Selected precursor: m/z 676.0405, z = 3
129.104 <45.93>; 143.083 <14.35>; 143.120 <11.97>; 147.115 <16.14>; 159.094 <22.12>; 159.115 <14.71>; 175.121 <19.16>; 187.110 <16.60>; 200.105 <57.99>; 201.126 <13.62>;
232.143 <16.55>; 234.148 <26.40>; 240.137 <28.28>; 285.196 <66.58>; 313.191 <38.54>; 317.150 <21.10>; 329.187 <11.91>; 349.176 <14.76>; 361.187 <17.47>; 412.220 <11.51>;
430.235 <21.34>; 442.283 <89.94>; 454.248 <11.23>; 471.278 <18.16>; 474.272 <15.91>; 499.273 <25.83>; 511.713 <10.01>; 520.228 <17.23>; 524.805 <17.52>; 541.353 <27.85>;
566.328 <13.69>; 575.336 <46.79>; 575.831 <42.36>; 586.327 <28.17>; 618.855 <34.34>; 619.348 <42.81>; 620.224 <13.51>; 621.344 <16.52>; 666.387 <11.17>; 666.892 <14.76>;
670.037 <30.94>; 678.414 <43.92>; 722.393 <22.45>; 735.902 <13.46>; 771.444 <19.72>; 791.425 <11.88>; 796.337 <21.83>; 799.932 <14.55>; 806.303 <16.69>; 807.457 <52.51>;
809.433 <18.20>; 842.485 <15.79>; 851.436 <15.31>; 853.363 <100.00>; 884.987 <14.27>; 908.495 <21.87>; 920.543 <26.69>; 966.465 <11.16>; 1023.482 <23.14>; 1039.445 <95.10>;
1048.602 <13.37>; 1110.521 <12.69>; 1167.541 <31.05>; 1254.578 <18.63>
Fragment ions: 147.115 = y1, 586.327 = y5, 771.444 = y7, 842.485 = y8, 735.902 = y14 2+, 799.932 = y15 2+, 884.987 = y17 2+, 329.187 = b3, 129.104 = y1-H2O, 791.425 = y15-NH3 2+, 240.137 = b2-H2O, 670.037 = precursor-H2O 3+
Assignment: EKAVQLASEDLAGKPDNIK - 0.90
PTMs: none | Molecular formula: C87H148N24O31 | Share of listed intensity explained: 15% | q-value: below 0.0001 | Order taken from the database: E1-K2, L6-L11, G13-K14, P15-I18
Probable second peptide in the scan: ISTGAIEHVPVAR [z=2] - 175.121 = y1, 201.126 = b2, 430.235 = b5, 442.283 = y4, 541.353 = y5, 678.414 = y6, 807.457 = y7, 908.495 = b9, 920.543 = y8, 1048.602 = y10

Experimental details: Conditions of this sample: material: bacterial cells; medium: meat simulation medium; time: exponential growth phase. Digestion was done with trypsin. Instrument: Q Exactive HF-X; fragmentation: HCD.